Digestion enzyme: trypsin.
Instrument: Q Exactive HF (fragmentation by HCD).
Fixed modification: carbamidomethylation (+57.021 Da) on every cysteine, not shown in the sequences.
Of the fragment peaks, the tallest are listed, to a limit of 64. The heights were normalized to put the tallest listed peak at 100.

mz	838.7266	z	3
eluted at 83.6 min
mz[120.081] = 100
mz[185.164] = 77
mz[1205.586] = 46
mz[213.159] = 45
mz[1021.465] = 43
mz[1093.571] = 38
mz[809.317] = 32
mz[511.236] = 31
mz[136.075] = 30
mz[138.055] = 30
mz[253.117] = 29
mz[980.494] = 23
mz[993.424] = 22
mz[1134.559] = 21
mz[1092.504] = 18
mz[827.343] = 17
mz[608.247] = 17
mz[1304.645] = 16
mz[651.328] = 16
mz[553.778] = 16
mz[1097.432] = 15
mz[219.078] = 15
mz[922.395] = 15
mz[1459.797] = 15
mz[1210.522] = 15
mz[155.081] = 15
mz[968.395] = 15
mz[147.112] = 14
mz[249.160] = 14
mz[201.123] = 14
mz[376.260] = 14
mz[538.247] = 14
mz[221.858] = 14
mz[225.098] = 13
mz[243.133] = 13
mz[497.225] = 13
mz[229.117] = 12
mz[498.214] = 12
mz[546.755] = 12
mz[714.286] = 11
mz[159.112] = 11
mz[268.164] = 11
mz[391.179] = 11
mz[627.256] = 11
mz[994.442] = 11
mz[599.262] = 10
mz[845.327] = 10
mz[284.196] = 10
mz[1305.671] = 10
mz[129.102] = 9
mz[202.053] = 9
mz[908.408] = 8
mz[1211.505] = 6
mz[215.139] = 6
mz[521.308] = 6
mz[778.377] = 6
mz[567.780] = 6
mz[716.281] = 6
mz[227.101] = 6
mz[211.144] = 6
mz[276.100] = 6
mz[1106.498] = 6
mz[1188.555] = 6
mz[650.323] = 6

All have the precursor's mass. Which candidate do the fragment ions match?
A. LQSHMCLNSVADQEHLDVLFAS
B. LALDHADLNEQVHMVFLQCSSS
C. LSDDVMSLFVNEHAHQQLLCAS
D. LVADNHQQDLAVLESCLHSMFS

D, sequence LVADNHQQDLAVLESCLHSMFS.

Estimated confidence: almost certain, 99%
Fragment matches: 120.081 immonium F, 185.164 a(2), 201.123 int. DL-CO, 213.159 b(2), 215.139 int. LE-CO, 219.078 int. SM, 225.098 int. HS, 229.117 int. DL, 243.133 int. LE, 253.117 y(2), 284.196 b(3), 498.214 int. SCLH, 511.236 b(9)++, 567.780 b(10)++, 608.247 y(5), 650.323 b(6), 778.377 b(7), 968.395 y(8), 1021.465 b(9), 1097.432 y(9), 1134.559 b(10), 1188.555 b(11)-NH3, 1205.586 b(11), 1210.522 y(10), 1304.645 b(12)